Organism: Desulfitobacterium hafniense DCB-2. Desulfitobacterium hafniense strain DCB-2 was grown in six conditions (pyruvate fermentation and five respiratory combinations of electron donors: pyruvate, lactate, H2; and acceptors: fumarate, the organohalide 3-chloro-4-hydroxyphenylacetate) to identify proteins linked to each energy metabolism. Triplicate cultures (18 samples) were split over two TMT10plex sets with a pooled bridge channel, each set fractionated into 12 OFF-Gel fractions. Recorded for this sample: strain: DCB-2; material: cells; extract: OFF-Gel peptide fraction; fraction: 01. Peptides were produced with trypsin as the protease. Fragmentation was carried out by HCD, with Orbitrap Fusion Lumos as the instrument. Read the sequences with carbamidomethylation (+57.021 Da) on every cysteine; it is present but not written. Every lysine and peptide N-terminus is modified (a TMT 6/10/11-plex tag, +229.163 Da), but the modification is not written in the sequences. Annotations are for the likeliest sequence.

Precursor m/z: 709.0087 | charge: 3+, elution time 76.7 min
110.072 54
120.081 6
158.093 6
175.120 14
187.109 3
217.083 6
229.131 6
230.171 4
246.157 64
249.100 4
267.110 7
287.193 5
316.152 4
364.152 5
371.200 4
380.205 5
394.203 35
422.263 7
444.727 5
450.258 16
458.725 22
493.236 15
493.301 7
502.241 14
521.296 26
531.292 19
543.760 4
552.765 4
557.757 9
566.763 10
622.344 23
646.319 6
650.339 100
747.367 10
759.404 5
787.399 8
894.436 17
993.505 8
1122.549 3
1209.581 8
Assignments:
ion	m/z
b4	650.339
y2	246.157
imm H	110.072
b5++	394.203
b3	521.296
a4	622.344
b6++	458.725
y5	531.292
y8	894.436
b2	450.258
b7-H2O++	493.236
b7++	502.241
y1	175.120
y7	747.367
b8++	566.763
b8-H2O++	557.757
b5	787.399
y11	1209.581
y9	993.505
a3	493.301
a2	422.263
int EH	267.110
imm F	120.081
int ES	217.083
y1-NH3	158.093
y6	646.319
y2-NH3	229.131
int YAE	364.152
b1	287.193
a5	759.404
int SEV	316.152
int EH-H2O	249.100
whole tag	230.171
y10	1122.549
Top hit: GYAEHESEVFTDVADAR [very strong]
Monoisotopic mass: 2123.9963 Da | Precursor error: +3.8 ppm | Bonds covered: 14 of 16 | From protein: LemA family protein (Dhaf_0874, B8FX51) | Position in protein: 59-75 | Species: Desulfitobacterium hafniense | Neutral mass: 2124.004 Da | Order not shown by the fragments: V13-D15